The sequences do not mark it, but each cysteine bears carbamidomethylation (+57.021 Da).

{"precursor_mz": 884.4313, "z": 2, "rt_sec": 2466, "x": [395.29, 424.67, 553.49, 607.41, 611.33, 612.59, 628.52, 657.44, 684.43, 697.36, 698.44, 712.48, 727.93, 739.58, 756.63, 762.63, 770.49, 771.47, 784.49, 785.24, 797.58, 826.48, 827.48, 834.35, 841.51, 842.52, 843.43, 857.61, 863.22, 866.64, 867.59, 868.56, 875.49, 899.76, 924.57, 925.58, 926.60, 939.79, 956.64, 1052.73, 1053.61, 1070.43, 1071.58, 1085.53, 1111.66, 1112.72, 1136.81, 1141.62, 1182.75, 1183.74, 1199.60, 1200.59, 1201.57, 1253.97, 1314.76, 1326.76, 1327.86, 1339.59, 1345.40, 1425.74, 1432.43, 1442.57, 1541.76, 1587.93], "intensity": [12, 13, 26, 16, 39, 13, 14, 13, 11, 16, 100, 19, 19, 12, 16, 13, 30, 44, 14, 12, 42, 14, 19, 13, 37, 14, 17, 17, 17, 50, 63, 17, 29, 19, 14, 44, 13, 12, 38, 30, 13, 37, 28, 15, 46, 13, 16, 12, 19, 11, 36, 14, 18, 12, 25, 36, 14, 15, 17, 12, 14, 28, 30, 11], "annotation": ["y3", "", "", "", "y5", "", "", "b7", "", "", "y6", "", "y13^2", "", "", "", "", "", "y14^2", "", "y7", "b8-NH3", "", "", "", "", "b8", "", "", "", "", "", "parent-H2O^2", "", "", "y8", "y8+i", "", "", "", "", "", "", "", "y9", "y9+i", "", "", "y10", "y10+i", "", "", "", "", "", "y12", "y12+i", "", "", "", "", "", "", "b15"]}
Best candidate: EALQGSAWQVSSEDVR[+6.0201]
Assignment confidence: confident, 99%
Modifications: a heavy SILAC label on R16; Precursor mass error: -2.8 ppm; Share of listed intensity explained: 35%; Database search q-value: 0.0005; Source protein: Ribosomal biogenesis protein LAS1L (Las1l, A2BE28); Location: 672-687; Taxon: Mus musculus; Observed mass: 1766.848 Da; Order not fixed by the main ion series: E1-A2, G5-S6, S12-E13, D14-V15

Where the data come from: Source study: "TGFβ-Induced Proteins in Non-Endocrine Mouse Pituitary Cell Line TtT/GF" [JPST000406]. The sample was obtained from Mus musculus. The study asks which proteins are induced by TGFβ in the mouse pituitary cell line TtT/GF, which has folliculostellate and pericyte-like properties. SILAC was used: vehicle-treated cells in light medium were mixed with heavy-labelled cells treated with TGFβ or with the TGFβ receptor I inhibitor SB431542, in three experiments, with fractionated samples measured twice. Conditions of this sample: strain: TtT/GF; material: cultured cells; silac mix: vehicle (light) and TGFβ (heavy); fraction: fraction 2. The protease here was trypsin. MS/MS acquired on LTQ Orbitrap. Fragment m/z values are accurate only to about 0.5.